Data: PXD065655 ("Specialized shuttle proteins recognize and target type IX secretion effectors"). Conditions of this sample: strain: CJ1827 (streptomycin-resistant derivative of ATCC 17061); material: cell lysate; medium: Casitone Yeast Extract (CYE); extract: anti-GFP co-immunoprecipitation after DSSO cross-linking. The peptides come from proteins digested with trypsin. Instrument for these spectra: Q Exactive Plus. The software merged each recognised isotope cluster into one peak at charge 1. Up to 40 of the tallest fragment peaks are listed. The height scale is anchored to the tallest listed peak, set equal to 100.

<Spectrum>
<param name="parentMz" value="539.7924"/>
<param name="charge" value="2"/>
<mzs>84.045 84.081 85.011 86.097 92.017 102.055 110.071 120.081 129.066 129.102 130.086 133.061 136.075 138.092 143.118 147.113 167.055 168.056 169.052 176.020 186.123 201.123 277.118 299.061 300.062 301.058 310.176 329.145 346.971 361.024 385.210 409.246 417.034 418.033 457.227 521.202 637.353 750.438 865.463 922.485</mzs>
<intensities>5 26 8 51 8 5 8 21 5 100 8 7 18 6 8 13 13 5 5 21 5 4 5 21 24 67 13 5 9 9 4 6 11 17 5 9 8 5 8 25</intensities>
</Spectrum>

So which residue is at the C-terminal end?
K, lysine.

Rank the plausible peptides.
[+57.0215]-VGDLVEVYK (0.85)

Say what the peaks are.
84.045 is imm E-H2O, 84.081 is imm K-NH3, 86.097 is imm L/I, 102.055 is imm E, 129.102 is a1, 130.086 is y1-NH3, 136.075 is imm Y, 147.113 is y1, 186.123 is a2, 310.176 is y2, 329.145 is b3, 385.210 is int(GDLV), 409.246 is y3, 457.227 is int(DLVE), 637.353 is y5, 750.438 is y6, 865.463 is y7, 922.485 is y8

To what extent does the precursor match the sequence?
-0.4 ppm, based on a calculated m/z of 539.7926.